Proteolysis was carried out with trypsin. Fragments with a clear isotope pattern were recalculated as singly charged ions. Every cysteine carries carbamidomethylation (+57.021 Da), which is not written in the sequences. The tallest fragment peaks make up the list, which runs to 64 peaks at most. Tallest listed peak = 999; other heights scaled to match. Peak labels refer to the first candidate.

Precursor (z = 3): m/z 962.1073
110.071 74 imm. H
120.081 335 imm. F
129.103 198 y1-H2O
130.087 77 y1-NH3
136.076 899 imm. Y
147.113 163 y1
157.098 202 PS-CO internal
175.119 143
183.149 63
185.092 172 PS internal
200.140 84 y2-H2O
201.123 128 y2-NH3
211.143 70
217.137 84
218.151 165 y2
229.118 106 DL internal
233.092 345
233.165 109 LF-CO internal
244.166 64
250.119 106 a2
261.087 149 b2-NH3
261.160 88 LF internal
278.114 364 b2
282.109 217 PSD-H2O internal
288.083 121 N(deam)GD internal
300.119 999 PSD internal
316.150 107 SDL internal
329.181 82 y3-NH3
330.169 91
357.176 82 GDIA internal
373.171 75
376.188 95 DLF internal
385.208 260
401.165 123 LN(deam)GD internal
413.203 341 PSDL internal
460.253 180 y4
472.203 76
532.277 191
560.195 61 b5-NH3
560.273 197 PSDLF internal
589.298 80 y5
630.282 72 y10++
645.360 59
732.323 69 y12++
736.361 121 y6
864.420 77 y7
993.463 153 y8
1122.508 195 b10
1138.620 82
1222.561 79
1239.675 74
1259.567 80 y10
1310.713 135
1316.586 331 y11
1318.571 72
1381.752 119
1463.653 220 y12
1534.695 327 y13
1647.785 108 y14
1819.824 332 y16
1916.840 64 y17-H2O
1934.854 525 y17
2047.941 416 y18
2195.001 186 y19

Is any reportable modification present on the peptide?
Yes. Reportable: deamidation on N9.

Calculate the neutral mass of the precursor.
By the relation M = (m/z − 1.00728) × 3, M is 2883.300 Da.

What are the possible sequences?
YNPSDLFLN(deam)GDIAFGHEEQFENQAK, probability 0.98

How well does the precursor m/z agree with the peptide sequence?
The error is +0.5 ppm, given a calculated m/z of 962.1069.

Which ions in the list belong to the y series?
y1, y2, y4, y5, y6, y7, y8, y10, y11, y12, y13, y14, y16, y17, y18 and y19.